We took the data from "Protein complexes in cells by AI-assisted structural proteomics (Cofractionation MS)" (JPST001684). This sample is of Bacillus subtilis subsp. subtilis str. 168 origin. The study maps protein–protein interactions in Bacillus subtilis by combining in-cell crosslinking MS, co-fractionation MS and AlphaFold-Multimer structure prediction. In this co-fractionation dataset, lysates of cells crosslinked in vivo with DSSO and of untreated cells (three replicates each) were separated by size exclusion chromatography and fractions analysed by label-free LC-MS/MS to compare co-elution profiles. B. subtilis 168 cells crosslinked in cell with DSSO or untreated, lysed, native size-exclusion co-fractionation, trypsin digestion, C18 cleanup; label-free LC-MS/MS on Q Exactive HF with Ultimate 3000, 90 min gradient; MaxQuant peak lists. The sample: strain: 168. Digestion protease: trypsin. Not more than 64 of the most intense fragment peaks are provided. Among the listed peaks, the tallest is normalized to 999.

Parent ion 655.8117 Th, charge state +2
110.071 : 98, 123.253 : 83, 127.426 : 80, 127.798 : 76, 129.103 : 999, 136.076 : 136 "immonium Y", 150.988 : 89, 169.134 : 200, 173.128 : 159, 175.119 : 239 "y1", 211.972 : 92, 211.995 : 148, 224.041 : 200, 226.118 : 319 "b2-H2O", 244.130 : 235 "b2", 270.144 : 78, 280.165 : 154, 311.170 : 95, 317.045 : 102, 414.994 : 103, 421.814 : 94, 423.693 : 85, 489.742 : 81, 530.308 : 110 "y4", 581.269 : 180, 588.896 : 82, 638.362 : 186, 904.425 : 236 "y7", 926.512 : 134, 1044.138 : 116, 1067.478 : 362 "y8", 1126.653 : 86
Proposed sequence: DKYNMEQNLR - probable, 90%
Modifications: none
Monoisotopic mass: 1309.6085 Da
Precursor mass error: +0.3 ppm
Organism: Bacillus subtilis
Residues whose order the peaks leave open: D1-K2, N4-E6, Q7-L9